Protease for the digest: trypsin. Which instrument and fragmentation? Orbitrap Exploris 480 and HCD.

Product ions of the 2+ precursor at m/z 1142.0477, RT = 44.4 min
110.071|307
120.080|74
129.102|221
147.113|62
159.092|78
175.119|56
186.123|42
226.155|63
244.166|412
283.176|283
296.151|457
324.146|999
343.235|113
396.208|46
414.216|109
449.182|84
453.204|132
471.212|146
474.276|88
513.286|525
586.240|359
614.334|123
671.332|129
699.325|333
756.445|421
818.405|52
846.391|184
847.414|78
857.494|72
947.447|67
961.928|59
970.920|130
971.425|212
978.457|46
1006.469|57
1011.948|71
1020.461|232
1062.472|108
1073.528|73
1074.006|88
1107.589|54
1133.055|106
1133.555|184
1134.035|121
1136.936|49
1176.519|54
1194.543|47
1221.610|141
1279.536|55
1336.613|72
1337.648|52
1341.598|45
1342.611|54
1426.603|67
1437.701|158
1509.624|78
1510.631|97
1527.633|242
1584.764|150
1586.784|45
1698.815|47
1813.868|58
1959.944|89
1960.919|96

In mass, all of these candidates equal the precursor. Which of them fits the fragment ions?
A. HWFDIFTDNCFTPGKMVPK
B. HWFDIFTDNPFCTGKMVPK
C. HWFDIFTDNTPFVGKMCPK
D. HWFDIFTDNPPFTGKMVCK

Selected: A, HWFDIFTDNCFTPGKMVPK. Count the b and y ions that match: 26 for A, 21 for B, 18 for C and 16 for D.

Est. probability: 0.99
Matched peaks:
ion	m/z
Imm-H	110.07
Imm-F	120.08
y1-H2O	129.10
y1	147.11
Imm-W	159.09
GK internal	186.12
y2-H2O	226.16
y2	244.17
PGK internal	283.18
a2	296.15
b2	324.15
y3	343.24
PGKM internal	414.22
WFD internal	449.18
b3-H2O	453.20
b3	471.21
y4	474.28
PGKMV internal	513.29
b4	586.24
a5	671.33
b5	699.33
y7	756.45
a6	818.41
b6	846.39
y8	857.49
b7	947.45
b16-H2O²⁺	961.93
b16²⁺	970.92
b16²⁺ 13C	971.43
b17-NH3²⁺	1011.95
b17²⁺	1020.46
b8	1062.47
y18²⁺	1073.53
y10	1107.59
precursor-H2O²⁺	1133.06
precursor-H2O²⁺ 13C	1133.56
b9	1176.52
y11	1221.61
b10	1279.54
y12	1336.61
b11	1426.60
y13	1437.70
b12-H2O	1509.62
b12-NH3	1510.63
b12	1527.63
y14	1584.76
y17	1959.94